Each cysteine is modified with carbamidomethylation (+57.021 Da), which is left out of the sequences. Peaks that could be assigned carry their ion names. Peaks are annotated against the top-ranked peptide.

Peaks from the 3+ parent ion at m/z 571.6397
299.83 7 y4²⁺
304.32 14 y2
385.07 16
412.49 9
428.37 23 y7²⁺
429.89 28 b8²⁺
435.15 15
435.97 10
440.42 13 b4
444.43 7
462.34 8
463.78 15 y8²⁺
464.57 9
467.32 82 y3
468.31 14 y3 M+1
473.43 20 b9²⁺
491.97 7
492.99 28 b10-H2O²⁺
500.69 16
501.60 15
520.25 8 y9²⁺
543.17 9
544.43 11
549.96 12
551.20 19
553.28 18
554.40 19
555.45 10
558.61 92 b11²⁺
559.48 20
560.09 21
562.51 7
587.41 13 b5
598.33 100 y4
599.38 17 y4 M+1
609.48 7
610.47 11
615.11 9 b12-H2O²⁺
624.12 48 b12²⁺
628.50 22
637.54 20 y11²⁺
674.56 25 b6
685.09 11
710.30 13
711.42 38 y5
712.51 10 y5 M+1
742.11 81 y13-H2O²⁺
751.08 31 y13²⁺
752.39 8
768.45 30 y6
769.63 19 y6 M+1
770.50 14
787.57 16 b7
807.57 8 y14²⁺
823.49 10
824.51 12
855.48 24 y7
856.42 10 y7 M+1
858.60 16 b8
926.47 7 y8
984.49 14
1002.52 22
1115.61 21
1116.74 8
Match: VLNIFSLASGLMYER
Confidence: confident, 99%
Alternatives: none in contention
Modified residues: none | Molecular formula: C78H125N19O22S | Calculated monoisotopic mass: 1711.8967 Da | Bonds covered: 12 of 14 | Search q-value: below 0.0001 | Source protein: UDP-glucose:glycoprotein glucosyltransferase 1 (A0A8W8IXA6) | Measured neutral mass: 1711.897 Da | Residues whose order the peaks leave open: N3-I4, E14-R15

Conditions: Sample source (organism): Magallana gigas. Proteins were subjected to digestion with trypsin. MS2 resolution: low (0.5 m/z tolerance).